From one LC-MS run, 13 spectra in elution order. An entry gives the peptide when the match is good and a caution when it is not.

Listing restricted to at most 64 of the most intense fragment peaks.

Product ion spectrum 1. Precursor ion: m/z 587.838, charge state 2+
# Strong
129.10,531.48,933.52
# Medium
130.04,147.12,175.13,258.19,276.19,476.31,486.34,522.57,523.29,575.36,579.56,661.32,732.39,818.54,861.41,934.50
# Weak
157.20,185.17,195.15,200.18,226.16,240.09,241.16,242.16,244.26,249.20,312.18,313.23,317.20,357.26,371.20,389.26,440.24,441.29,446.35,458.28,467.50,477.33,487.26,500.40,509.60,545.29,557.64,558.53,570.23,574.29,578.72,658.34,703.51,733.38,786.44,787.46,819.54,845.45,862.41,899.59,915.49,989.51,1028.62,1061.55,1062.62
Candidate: IKDDKVSLEK (prob. 99%)
Monoisotopic mass: 1173.6605 Da; Protein: Uncharacterized oxidoreductase YdhV (ydhV, P76192); Location: 125-134
Peak identities: y1-18 129.10, y8 933.52, y9(2+) 531.48, y8 iso1 934.50, y2-18 258.19, y1 147.12, y4 476.31, y2 276.19, y7 818.54, y5 575.36, y8-18 915.49, y6 703.51, y9 1061.55, b2 242.16, b3 357.26, b7 786.44, y9 iso1 1062.62, y3 389.26, b9 1028.62, b8 899.59, y3-18 371.20, y4 iso1 477.33, y7 iso1 819.54

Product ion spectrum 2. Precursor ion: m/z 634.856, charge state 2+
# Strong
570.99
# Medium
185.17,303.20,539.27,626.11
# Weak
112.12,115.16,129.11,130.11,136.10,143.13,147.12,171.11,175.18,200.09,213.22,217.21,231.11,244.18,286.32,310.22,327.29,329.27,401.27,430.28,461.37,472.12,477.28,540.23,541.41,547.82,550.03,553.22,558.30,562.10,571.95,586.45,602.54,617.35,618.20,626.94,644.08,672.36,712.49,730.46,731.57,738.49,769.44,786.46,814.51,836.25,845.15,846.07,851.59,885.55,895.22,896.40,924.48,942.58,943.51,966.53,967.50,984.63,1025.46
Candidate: GIRPDQALDRK (prob. 99%)
Monoisotopic mass: 1267.6997 Da; Protein: Protein tas (tas, P0A9T4); Location: 98-108
Peak identities: parent-18(2+) 626.11, y2 303.20, b5 539.27, y1-18 129.11, b9 966.53, b3 327.29, b10(2+) 562.10, y8 942.58, y6 730.46, b9 iso1 967.50, a2 143.13, y8 iso1 943.51, b2 171.11, b5 iso1 540.23, b7 738.49, y6 iso1 731.57, b8 851.59, y8-18 924.48, y6-18 712.49, y1 147.12, b3-17 310.22, y3-17 401.27

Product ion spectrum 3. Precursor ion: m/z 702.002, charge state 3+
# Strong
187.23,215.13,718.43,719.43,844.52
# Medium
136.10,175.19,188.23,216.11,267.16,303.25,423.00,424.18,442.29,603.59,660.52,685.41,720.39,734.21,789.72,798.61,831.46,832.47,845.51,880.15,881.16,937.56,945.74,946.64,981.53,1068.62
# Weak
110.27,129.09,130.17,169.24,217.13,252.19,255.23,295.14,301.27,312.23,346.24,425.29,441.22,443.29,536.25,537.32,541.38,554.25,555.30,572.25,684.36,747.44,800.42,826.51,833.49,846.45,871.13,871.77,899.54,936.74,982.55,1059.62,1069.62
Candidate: TLMYEFNHSHPSEVEKR (prob. 99%)
Monoisotopic mass: 2102.9844 Da; Protein: Galactoside O-acetyltransferase (lacA, P07464); Location: 31-47
Peak identities: a2 187.23, b2 215.13, y7 844.52, y14(2+) 880.15, y15(2+) 945.74, y1 175.19, y7 iso1 845.51, y2 303.25, y8 981.53, y9 1068.62, y12(2+) 734.21, y13(2+) 798.61, y5 or y11(2+) 660.52, imm Y 136.10, y7(2+) 423.00, y10(2+) 603.59, b3 346.24, y9 iso1 1069.62, y8 iso1 982.55, y6 747.44, b4(2+) 255.23, b7 899.54, imm H 110.27, y14-18(2+) 871.13, y7-18 826.51

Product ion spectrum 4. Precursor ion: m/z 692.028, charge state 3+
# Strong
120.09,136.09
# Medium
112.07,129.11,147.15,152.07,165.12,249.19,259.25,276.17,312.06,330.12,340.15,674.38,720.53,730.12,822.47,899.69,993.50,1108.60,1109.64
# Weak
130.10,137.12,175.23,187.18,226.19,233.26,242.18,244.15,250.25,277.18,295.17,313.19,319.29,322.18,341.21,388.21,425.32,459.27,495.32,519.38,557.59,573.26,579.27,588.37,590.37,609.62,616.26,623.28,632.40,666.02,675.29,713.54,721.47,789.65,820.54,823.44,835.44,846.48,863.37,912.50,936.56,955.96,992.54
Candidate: YLSDHPKLQGIAQQNSFK (prob. 99%)
Monoisotopic mass: 2073.0643 Da
Peak identities: imm Y 136.09, imm F 120.09, a2 249.19, y1-18 129.11, y7 822.47, y2-18 276.17, y13(2+) 730.12, b2-18 259.25, y16(2+) 899.69, y1 147.15, y9 992.54, b6 713.54, y5 623.28, b5 616.26, y4 495.32, b8-18 936.56

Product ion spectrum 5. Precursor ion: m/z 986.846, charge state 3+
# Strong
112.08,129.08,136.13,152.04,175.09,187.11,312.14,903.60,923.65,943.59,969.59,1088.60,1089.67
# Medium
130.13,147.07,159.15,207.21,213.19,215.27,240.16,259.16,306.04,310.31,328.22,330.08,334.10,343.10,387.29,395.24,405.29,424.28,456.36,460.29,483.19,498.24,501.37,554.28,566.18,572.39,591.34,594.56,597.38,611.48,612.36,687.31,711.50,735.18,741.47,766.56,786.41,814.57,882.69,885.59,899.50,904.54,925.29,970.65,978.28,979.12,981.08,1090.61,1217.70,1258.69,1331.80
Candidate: ADEKGADVLVLTSGQTDNKIHGTANIYK (prob. 90%)
Monoisotopic mass: 2957.5094 Da; Protein: Uncharacterized protein YahO (yahO, P75694); Location: 62-89
Peak identities: imm Y 136.13, y1-18 129.08, b2 187.11, y8 903.60, b9 899.50, y2 310.31, a2 159.15, y11 1258.69, b5-18 483.19, y3-18 405.29, b7 687.31, y8 iso1 904.54, b6 572.39, y1 147.07, b5 501.37, b6-18 or y15(3+) 554.28, b8 786.41, y5-17 591.34, y8-18 885.59, y7 766.56

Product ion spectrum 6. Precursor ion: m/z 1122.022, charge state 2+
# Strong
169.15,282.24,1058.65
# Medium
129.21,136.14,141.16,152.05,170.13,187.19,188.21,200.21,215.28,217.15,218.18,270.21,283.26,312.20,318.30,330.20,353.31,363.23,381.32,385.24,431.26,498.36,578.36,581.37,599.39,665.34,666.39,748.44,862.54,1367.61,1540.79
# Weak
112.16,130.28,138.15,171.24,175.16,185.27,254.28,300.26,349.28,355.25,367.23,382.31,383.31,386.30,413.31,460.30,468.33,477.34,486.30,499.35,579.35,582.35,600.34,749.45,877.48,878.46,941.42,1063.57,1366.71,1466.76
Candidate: QAYKPDPEASFSWSANTSTR (prob. 90%)
Monoisotopic mass: 2242.0291 Da; Protein: Uncharacterized protein YjbD (yjbD, P32685); Location: 68-87
Peak identities: imm Y 136.14, y5 578.36, b2 200.21, y14 1540.79, y3 or b3 363.23, y1 175.16

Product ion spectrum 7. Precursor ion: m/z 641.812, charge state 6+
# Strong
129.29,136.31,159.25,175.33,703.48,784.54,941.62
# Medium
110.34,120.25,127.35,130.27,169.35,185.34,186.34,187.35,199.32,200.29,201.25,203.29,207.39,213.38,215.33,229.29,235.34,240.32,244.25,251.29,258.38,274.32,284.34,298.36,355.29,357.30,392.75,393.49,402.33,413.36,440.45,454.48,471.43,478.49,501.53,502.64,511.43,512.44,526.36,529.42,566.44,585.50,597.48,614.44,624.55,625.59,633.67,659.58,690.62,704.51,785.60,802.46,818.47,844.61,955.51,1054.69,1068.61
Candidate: AMAYAQGADYLEQDLVMTKDDHLVVLHDHYLDR (prob. 90%)
Monoisotopic mass: 3844.8189 Da; Protein: glycerophosphodiester phosphodiesterase (glpQ, Q8XE17); Location: 52-84
Peak identities: imm Y 136.31, y5 703.48, y1 175.33, b2 203.29, y7 955.51, y4 566.44, y7(2+) 478.49, y6 818.47, y5 iso1 704.51, b3 274.32, y16(3+) 659.58, y11(2+) 690.62, y8 1068.61, imm H 110.34

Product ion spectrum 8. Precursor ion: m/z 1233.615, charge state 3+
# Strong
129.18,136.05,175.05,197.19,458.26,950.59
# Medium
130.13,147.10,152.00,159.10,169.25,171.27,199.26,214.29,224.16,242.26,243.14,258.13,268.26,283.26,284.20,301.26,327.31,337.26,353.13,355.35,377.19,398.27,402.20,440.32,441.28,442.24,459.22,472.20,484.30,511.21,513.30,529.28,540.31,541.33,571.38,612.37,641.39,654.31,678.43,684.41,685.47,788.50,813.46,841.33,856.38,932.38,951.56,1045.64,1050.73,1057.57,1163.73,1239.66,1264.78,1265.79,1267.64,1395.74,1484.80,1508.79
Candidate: KIISSPTWSGLEDEHVSYNAGYTNVHELIPWR (prob. 90%)
Monoisotopic mass: 3697.8165 Da; Protein: Respiratory nitrate reductase 1 alpha chain (narG, P09152); Location: 1006-1037
Peak identities: y3 458.26, imm Y 136.05, y1 175.05, y7 950.59, y5 684.41, y3 iso1 459.22, y4 571.38, b5 or b10(2+) 529.28, y6 813.46, y7 iso1 951.56, b3 355.35, y3-17 441.28, y10 1264.78, b3-18 337.26, a3 327.31, b10 1057.57, b2 242.26, a2 214.29, y9 1163.73, b2-18 224.16, y12 1484.80, y3-18 440.32, y5 iso1 685.47, y10 iso1 1265.79, imm W 159.10

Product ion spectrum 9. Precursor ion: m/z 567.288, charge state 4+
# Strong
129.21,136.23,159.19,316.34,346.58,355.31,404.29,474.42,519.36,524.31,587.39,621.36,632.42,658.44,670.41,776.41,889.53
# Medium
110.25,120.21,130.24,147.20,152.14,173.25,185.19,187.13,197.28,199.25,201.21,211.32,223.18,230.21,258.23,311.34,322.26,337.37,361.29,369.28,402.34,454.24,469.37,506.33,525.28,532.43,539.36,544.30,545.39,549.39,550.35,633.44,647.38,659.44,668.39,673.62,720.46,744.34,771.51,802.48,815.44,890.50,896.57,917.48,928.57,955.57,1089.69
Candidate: ALHSDPVEAWASIIEDADKAK (prob. 99%)
Monoisotopic mass: 2265.1277 Da; Protein: Respiratory nitrate reductase 1 alpha chain (narG, P09152); Location: 127-147
Peak identities: imm W 159.19, b6 621.36, b5 524.31, y8 889.53, y7 776.41, b6(2+) 311.34, b5-18 506.33, b7 720.46, y10 1089.69, y2-17 201.21, y6 647.38, y8 iso1 890.50, y15(3+) 549.39, b2 185.19, y1 147.20, imm H 110.25, b3 322.26, b5 iso1 525.28, y5 532.43

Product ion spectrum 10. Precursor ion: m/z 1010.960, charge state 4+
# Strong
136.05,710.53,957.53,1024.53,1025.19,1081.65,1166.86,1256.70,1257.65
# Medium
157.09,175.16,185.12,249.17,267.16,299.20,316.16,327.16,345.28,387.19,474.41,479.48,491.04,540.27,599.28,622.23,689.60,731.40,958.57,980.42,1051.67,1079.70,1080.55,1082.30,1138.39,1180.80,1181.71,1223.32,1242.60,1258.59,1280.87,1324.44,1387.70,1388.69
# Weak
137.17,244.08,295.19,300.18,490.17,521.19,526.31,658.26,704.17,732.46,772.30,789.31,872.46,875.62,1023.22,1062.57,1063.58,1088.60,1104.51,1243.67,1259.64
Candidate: MYGEKQENVYYYITTLNENYHMPAMPEGAEEGIR (prob. 90%)
Monoisotopic mass: 4039.8067 Da; Protein: Pyruvate dehydrogenase E1 component (aceE, P0AFG9); Location: 678-711
Peak identities: imm Y 136.05, y12 1256.70, y9 957.53, y12 iso1 1257.65, y19(2+) 1079.70, y9 iso1 958.57, y7 731.40, y13 1387.70, y9(2+) 479.48, a2 267.16, y1-18 157.09, y21(2+) 1180.80, y3 345.28, y1 175.16, b8(2+) 491.04, b8 980.42, y4 474.41, b10 1242.60, b9(2+) 540.27, b9-17 1062.57, b27(3+) 1104.51, b10 iso1 1243.67, b2 295.19, y10 1088.60, y18(2+) 1023.22, y7 iso1 732.46, b9-17 iso1 1063.58

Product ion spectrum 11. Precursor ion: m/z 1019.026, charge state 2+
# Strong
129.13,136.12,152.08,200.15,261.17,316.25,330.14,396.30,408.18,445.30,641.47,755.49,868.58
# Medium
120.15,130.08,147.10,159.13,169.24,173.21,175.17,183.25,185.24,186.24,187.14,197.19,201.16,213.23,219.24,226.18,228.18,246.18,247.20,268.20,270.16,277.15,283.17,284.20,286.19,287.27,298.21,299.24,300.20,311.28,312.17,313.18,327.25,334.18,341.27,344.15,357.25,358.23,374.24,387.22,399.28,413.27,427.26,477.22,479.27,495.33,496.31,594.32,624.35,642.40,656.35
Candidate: MEM[Oxidation]VSFSELVLNPVAQVK (prob. 55%); else M[Oxidation]EMVSFSELVLNPVAQVK (prob. 45%)
Protein: Cytochrome bd-I ubiquinol oxidase subunit 1 (cydA, P0ABJ9); Location: 166-183
Peak identities (best match): b3 408.18, y6 641.47, y4 445.30, b2 261.17, y1-18 129.13, y8 868.58, y7 755.49, y2 246.18, imm F 120.15, y6 iso1 642.40, y3 374.24, y4-18 427.26, y1 147.10, y6-17 624.35, b5 594.32, a4 479.27, y2-18 228.18

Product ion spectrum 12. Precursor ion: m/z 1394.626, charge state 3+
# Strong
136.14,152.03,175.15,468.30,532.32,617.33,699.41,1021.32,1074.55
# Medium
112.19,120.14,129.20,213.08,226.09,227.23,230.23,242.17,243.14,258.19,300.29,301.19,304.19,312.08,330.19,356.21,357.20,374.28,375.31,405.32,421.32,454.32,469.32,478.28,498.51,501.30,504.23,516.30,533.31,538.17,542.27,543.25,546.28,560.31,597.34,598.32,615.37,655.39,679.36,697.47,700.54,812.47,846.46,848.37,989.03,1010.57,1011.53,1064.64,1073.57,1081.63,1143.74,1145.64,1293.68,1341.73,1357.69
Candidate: VTGDKNPDYTGTYVFTNDFAALMSDTPDAPESNDPLM[Oxidation]R (prob. 90%)
Monoisotopic mass: 4180.8518 Da; Protein: Galactose-1-phosphate uridylyltransferase (galT, A0A9Q7EEE9); Location: 61-98
Peak identities: imm Y 136.14, y4 532.32, y9 1074.55, y1 175.15, b6 615.37, y10 1145.64, b3 258.19, b6-18 597.34, y12 1357.69, b10(2+) 546.28, y12(2+) 679.36, y2-18 304.19, imm F 120.14, y7 848.37, b5 501.30, a3 230.23, b10-18 1073.57

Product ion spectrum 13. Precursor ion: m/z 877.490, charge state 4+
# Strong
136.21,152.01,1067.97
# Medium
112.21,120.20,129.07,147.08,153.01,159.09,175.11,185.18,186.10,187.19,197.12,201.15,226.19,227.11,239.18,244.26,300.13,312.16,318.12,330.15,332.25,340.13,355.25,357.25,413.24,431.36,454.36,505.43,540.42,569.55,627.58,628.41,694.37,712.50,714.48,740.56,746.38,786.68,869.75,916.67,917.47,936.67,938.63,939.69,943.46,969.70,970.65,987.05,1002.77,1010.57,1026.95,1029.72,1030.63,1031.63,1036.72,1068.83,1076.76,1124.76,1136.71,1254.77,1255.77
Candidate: EPMPQELIAAGVSLVSFSGDKLLGGPQAGIIVGKK (prob. 90%)
Monoisotopic mass: 3505.9218 Da; Protein: L-seryl-tRNA(Sec) selenium transferase (selA, P0A822); Location: 275-309
Peak identities: y11 1067.97, y1-18 129.07, imm F 120.20, y20(2+) 987.05, y10 1010.57, y18(2+) 869.75, a3 330.15, b6-18 694.37, y7 714.48, y12 1124.76, y11 iso1 1068.83, y1 147.08, y4 431.36, b6 712.50, y3 332.25, y19(2+) 943.46, b8 938.63, b3-18 340.13, y4-18 or b7(2+) 413.24

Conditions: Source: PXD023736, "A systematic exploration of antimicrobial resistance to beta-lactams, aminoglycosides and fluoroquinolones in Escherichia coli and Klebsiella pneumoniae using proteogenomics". The specimen is from Escherichia coli. Digest: trypsin. Tandem mass spectra were obtained on Orbitrap Fusion Lumos by means of HCD fragmentation. MS2 resolution: low (0.5 m/z tolerance).